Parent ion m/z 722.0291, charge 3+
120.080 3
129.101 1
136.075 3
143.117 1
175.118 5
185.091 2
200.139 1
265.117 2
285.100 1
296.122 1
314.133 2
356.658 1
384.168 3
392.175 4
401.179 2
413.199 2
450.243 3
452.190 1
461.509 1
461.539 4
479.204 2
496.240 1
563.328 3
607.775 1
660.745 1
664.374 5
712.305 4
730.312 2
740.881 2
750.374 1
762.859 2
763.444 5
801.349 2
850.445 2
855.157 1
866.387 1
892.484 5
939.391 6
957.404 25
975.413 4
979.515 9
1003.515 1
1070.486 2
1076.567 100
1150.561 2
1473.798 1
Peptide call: M(ox)HVGTTSASSIPSEVTIFQR [secure, 98%]
Modified residues: oxidation on M1 | Formula: C92H150N26O32S | Calculated monoisotopic mass: 2163.0630 Da | Matched intensity: 84% | Precursor neutral mass: 2163.065 Da
Peak identities: y9 1076.57 | b10-H2O 957.40 | y8 979.52 | y5 664.37 | y1 175.12 | y7 892.48 | y6 763.44 | b7-H2O 712.31 | b8-H2O²⁺ 392.18 | b10 975.41 | F immonium 120.08 | b3 384.17 | y4 563.33 | y3 450.24 | b8²⁺ 401.18 | b7 730.31 | b8 801.35 | int PSE 314.13 | int PS 185.09 | b10-H2O²⁺ 479.20 | b11-H2O 1070.49 | int PSEV 413.20 | b2 285.10 | int PSE-H2O 296.12 | b7-H2O²⁺ 356.66

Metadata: organism=Arabidopsis thaliana. Sample conditions: strain: Col-0; extract: anti-YFP co-immunoprecipitate. Peptides were produced with trypsin as the protease. The mass spectrometer used for acquisition was Q Exactive. Fragment m/z values are singly charged equivalents where a charge could be assigned, and as recorded otherwise.